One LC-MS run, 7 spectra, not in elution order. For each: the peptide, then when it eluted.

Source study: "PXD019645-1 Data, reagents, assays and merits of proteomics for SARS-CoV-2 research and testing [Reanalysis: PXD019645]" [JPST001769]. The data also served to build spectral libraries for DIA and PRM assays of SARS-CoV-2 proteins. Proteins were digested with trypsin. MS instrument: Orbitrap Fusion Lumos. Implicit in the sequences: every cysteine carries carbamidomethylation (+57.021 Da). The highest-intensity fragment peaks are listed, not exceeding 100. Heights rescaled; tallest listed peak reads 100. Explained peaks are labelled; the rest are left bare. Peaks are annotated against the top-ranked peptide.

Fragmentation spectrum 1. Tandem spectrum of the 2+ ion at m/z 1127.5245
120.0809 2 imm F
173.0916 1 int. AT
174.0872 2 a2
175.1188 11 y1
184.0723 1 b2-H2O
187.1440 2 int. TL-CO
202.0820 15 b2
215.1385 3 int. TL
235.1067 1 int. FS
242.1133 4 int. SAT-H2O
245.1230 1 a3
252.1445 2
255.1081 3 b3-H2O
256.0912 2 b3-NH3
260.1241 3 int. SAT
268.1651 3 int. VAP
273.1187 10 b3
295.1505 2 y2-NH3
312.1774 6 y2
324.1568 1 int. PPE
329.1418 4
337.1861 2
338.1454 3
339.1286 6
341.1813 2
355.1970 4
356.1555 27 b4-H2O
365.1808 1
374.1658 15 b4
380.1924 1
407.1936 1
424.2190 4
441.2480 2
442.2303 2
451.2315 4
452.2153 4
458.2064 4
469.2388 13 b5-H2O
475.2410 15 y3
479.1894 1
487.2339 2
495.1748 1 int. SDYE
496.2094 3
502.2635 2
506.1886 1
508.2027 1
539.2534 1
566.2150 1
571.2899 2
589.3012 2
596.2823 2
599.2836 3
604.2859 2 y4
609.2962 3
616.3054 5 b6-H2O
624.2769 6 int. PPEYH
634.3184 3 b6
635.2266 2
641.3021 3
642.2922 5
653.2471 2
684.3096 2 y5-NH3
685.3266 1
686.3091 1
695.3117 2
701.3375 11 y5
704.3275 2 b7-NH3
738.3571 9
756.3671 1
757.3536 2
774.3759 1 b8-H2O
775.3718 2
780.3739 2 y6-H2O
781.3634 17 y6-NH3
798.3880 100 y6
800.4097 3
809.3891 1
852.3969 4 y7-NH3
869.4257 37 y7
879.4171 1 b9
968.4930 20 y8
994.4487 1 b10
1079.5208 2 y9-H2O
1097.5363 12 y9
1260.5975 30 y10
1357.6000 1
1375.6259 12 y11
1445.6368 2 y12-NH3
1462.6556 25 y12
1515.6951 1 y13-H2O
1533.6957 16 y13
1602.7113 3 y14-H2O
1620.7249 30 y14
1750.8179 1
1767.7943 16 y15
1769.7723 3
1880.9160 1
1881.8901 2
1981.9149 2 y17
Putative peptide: NSATLFSASDYEVAPPEYHR (secure, 99%)
RT: 11.0 min

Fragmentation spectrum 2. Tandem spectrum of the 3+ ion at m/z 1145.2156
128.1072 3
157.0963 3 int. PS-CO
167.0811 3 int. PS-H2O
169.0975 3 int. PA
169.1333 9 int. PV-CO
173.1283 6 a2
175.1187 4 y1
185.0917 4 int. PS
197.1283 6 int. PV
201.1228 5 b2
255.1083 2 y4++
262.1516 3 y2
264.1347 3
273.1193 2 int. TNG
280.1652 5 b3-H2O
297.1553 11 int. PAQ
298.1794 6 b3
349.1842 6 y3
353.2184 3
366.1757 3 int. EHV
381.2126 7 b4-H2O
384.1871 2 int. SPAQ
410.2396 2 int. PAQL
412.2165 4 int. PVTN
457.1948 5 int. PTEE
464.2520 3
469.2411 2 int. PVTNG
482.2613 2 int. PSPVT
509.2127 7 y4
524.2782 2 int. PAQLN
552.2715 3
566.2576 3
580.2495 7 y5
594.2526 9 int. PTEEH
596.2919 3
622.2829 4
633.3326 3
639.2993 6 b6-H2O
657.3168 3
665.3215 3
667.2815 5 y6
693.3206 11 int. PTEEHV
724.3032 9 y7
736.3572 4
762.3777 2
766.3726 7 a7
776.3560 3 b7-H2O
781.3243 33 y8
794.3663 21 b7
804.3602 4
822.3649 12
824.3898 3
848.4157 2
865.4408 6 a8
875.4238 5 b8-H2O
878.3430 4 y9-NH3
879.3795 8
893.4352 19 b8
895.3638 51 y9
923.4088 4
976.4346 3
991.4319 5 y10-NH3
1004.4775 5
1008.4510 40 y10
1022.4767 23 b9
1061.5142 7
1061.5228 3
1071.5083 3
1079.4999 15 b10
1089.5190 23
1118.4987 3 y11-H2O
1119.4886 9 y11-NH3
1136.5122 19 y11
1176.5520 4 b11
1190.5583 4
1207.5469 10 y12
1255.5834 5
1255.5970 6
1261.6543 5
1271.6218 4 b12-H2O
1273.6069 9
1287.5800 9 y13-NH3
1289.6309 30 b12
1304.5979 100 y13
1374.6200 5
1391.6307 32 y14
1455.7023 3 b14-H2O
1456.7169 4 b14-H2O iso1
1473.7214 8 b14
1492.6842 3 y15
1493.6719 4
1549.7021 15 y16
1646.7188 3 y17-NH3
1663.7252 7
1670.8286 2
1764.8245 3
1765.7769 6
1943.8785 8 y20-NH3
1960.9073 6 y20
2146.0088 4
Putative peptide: VTPTEEHVEGPLPSPVTNGTSPAQLNGGSACSSR (secure, 99%)
RT: 9.8 min

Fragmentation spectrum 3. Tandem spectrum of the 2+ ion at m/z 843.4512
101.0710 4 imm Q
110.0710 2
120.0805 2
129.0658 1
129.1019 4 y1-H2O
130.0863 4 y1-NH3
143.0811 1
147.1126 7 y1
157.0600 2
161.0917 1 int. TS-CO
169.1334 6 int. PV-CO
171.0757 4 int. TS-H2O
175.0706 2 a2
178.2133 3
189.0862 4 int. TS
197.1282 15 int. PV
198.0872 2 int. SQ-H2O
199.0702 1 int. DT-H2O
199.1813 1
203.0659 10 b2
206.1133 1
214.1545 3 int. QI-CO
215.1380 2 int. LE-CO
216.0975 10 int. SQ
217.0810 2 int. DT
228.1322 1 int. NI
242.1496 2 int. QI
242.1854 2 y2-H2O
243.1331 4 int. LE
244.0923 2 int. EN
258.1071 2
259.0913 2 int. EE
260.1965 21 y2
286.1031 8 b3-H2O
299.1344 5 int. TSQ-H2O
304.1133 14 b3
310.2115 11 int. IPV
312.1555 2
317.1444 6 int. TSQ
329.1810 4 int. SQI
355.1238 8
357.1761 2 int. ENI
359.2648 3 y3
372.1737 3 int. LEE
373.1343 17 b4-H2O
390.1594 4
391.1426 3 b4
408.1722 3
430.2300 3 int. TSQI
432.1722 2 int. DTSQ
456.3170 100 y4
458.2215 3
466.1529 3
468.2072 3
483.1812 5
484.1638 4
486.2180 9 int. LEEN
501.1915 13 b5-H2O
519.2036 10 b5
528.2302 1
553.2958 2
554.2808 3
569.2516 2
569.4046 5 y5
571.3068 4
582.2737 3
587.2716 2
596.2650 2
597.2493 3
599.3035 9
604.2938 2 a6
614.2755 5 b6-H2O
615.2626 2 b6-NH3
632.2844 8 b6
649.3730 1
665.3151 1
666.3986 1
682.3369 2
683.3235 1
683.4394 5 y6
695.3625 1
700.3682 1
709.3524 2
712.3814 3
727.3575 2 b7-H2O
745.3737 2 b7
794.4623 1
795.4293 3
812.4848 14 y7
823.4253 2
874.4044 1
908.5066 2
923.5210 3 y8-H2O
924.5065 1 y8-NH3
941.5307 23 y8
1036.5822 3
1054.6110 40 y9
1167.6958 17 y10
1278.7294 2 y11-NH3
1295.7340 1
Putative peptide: SDTSQILEENIPVLK (secure, 99%)
RT: 13.6 min

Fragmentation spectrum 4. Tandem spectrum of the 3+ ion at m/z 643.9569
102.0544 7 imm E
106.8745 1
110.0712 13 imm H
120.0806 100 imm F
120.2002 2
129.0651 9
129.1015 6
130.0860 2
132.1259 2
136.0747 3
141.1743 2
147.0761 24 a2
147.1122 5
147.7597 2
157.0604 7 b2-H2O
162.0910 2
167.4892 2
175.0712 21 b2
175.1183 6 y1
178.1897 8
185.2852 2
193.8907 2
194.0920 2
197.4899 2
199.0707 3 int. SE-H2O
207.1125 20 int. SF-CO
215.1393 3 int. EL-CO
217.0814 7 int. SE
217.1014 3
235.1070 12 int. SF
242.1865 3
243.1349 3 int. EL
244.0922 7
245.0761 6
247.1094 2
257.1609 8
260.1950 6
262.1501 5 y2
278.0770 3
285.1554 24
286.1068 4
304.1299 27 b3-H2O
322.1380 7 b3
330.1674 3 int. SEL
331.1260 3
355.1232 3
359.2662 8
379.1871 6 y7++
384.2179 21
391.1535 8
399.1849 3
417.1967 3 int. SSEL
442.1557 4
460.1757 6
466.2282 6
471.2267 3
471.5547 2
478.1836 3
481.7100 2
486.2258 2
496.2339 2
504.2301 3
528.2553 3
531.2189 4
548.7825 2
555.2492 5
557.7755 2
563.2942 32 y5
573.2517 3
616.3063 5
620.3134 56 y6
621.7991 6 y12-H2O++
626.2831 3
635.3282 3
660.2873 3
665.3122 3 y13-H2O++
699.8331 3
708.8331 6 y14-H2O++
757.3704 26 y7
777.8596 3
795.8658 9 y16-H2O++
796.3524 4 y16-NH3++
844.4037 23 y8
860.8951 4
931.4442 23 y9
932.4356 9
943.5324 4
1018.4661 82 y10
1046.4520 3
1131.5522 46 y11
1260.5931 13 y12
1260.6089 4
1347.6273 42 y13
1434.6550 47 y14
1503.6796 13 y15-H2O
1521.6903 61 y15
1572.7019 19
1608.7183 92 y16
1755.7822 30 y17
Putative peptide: SSFSSSSELSSSHGPGFSR (secure, 99%)
RT: 6.8 min

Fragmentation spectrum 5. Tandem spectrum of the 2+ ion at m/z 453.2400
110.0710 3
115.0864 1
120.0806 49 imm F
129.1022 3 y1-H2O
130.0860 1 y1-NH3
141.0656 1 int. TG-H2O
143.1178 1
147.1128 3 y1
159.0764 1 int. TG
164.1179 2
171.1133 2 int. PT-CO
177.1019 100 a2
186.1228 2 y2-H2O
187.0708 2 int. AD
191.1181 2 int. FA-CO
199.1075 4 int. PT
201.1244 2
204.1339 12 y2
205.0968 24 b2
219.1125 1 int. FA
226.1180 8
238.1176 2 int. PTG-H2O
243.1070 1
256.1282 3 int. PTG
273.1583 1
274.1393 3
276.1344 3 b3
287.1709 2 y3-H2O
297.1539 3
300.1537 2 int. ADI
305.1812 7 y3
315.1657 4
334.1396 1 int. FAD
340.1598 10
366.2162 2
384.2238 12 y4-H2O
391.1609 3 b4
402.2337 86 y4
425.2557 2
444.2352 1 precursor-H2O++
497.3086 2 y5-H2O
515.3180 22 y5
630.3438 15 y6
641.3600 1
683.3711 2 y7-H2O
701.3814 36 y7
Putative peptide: GFADIPTGK (secure, 99%)
RT: 8.1 min

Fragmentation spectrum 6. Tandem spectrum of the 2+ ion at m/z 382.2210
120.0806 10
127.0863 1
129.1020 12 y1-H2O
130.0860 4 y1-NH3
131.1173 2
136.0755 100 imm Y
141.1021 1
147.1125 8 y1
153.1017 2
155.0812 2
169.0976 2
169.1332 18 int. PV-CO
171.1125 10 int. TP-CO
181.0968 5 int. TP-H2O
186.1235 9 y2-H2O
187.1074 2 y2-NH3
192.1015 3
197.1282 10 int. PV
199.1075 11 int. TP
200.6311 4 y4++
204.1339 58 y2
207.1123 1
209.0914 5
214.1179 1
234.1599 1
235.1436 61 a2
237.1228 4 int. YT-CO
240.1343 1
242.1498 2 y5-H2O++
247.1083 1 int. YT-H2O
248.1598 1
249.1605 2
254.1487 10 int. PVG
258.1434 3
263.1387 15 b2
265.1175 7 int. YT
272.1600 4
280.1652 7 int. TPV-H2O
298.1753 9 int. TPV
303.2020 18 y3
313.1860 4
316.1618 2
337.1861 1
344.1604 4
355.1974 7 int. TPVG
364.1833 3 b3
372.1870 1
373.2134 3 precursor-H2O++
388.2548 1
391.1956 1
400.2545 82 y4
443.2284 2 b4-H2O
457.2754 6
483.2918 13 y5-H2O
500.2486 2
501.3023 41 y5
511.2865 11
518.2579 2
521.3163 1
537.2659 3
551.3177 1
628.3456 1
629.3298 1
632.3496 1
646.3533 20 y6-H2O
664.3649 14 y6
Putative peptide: VYTPVGK (secure, 99%)
RT: 4.8 min

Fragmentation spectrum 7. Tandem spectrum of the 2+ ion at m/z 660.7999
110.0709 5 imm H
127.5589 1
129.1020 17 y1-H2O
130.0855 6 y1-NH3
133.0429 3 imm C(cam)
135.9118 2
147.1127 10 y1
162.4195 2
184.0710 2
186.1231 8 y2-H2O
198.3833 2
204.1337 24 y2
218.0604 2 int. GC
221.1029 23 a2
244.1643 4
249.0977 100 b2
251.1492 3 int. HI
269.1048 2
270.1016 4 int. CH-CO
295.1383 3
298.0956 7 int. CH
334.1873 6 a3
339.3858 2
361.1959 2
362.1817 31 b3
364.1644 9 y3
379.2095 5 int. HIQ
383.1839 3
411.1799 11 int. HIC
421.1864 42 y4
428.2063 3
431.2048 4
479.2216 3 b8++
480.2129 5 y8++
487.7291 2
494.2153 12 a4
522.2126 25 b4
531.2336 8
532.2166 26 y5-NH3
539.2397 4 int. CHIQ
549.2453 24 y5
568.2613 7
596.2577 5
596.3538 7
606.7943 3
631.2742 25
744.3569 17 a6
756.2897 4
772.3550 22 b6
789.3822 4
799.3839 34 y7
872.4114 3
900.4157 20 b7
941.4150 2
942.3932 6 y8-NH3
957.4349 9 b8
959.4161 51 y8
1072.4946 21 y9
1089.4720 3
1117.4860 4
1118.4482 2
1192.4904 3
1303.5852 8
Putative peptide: [-17.0265]-QHICHIQGCGK (secure, 99%)
RT: 3.7 min